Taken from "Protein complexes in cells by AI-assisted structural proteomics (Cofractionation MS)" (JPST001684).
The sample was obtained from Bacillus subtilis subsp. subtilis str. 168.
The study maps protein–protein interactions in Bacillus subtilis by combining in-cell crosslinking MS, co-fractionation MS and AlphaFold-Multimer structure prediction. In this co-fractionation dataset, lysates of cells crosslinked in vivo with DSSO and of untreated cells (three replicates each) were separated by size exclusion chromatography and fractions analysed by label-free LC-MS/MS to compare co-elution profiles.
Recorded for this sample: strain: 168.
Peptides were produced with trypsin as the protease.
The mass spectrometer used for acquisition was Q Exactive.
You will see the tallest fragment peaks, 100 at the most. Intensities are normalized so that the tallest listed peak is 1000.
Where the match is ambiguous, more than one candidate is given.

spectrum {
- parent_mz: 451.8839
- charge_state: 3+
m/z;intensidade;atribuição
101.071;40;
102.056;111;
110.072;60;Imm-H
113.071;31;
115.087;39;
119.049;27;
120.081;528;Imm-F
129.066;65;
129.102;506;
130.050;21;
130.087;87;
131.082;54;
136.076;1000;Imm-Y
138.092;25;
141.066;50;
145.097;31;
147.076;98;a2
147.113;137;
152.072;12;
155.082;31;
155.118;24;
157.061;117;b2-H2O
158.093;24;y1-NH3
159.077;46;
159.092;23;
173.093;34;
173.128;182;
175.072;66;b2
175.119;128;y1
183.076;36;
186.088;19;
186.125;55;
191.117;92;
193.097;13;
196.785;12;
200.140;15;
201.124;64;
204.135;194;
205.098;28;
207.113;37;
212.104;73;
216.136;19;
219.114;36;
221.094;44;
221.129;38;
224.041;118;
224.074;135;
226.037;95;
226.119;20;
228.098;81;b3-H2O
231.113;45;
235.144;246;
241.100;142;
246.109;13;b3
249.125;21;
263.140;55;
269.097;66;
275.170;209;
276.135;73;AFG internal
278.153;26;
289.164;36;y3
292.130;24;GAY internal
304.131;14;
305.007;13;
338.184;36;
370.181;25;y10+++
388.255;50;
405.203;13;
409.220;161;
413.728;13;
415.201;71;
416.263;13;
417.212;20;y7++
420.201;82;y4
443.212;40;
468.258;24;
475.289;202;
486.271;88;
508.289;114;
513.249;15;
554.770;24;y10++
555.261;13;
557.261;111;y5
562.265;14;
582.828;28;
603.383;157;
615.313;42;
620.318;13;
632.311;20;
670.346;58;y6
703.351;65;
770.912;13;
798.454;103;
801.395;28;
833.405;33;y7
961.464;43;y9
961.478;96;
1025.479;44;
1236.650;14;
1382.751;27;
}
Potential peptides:
1) SSAFGAYLHMGGR | 98%
Modified residues: none
Theoretical neutral mass: 1352.6296 Da
Precursor mass error: +0.2 ppm
Matched intensity: 34%
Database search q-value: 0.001
Cleavage: one end was not made by the enzyme